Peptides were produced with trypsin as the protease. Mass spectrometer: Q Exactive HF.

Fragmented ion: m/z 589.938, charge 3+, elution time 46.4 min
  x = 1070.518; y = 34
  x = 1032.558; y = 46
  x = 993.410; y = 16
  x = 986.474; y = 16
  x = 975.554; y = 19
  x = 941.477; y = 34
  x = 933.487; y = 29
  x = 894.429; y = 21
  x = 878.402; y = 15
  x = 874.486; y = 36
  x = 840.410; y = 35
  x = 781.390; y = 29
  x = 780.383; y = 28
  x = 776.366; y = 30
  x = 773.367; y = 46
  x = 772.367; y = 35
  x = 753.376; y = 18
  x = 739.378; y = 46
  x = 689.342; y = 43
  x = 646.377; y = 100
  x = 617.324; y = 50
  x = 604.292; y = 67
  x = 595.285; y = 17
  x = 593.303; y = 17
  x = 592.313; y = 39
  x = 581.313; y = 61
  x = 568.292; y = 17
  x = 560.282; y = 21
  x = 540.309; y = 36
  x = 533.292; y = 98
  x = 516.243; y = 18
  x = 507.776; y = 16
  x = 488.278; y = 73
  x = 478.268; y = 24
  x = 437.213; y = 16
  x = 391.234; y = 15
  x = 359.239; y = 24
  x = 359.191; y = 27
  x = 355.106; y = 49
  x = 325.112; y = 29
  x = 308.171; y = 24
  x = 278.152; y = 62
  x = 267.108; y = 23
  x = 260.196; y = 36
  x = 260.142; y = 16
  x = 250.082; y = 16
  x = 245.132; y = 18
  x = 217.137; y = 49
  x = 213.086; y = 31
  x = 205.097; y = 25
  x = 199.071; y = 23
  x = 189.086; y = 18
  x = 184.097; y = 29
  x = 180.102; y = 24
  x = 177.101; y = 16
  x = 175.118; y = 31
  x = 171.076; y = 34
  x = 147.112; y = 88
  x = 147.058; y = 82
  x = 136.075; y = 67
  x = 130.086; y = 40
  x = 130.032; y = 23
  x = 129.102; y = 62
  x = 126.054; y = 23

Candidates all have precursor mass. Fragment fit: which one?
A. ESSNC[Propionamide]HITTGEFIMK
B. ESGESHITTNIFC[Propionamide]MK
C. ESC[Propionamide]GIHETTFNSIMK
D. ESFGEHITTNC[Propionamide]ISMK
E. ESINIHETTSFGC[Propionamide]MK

Candidate C, ESC[Propionamide]GIHETTFNSIMK. How many b and y ions does each candidate match? 4 for A, 3 for B, 11 for C, 4 for D and 3 for E.

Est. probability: 99%
Assigned peaks: 147.112: y1; 604.292: y10 2+; 129.102: y1-H2O; 278.152: y2; 739.378: y6; 689.342: y12 2+; 130.086: y1-NH3; 592.313: y5; 941.477: y8; 1070.518: y9; 776.366: y13 2+; 308.171: internal GIH; 478.268: y4; 199.071: b2-H2O; 189.086: a2; 595.285: y10-H2O 2+; 437.213: internal GIHE; 260.142: y2-H2O; 391.234: y3